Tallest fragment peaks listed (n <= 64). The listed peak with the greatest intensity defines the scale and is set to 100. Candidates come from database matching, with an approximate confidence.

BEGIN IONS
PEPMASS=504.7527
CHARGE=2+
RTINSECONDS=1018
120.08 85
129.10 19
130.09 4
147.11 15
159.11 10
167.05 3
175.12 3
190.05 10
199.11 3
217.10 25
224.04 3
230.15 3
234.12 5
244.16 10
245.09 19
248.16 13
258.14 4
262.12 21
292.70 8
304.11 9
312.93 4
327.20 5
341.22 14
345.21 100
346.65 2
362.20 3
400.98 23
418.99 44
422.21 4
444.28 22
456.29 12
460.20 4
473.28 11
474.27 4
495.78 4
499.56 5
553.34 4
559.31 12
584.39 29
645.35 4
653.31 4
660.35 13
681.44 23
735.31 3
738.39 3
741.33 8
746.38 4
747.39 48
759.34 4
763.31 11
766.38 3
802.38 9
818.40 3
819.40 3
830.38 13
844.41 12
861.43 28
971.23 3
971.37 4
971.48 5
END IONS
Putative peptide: FNSTDVPTK (99%)
Theoretical neutral mass: 1007.4924 Da | Mass error: -1.5 ppm | Explained intensity: 56% | Neutral mass: 1007.491 Da | Order not fixed by the main ion series: none
Fragment ions: y3 345.21; imm(F) 120.08; y7 747.39; y8 861.43; y4 444.28; b2 262.12; b2-NH3 245.09; y1-H2O 129.10; y1 147.11; y2 248.16; y6 660.35; y8-NH3 844.41; y5 559.31; int. STD 304.11; a2 234.12; y3-H2O 327.20; y8-H2O²⁺ 422.21; y1-NH3 130.09; y2-H2O 230.15; int. PT 199.11

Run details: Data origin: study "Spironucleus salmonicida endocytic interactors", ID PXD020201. Taxon: Spironucleus salmonicida. Conditions of this sample: extract: native anti-HA co-immunoprecipitation eluate. Protein digestion was performed with trypsin. Instrument | Orbitrap Fusion Lumos.